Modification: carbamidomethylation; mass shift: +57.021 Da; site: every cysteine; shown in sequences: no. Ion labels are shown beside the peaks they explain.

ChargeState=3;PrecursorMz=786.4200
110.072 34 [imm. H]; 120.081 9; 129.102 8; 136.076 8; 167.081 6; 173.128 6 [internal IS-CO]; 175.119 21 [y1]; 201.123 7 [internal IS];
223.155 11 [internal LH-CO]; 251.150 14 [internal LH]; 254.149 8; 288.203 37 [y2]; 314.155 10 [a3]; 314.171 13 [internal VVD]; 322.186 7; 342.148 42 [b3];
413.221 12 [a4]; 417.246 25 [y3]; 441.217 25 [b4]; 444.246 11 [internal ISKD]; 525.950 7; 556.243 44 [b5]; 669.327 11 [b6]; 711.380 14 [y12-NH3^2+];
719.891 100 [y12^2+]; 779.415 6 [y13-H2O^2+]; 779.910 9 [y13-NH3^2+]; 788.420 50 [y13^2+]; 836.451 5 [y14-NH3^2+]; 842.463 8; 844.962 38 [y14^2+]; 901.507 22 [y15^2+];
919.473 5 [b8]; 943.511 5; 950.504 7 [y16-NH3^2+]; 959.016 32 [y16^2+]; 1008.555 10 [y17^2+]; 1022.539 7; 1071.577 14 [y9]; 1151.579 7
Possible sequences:
#1 (pyro)-QMVVDILHPNRPNISKDELR (0.99)
Modified residues: cyclisation to pyroglutamate on the N-terminus
Molecular formula: C102H169N31O31S
Theoretical neutral mass: 2356.2321 Da
Intensity explained: 89%
Backbone bonds with an ion: 10 of 19
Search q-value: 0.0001
Species: Neurospora crassa
Observed mass: 2356.238 Da

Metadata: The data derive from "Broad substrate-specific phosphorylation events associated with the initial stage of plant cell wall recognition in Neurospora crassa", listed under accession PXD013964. The sample comes from Neurospora crassa. Sample details: strain: FGSC 2489; genotype: wild type; medium: Vogel's salts, pre-grown on 2% sucrose; treatment: glucomannodextrins; dose: 2 mM; time: 2 minute. The proteins were cleaved with trypsin. The instrument in this experiment was Q Exactive.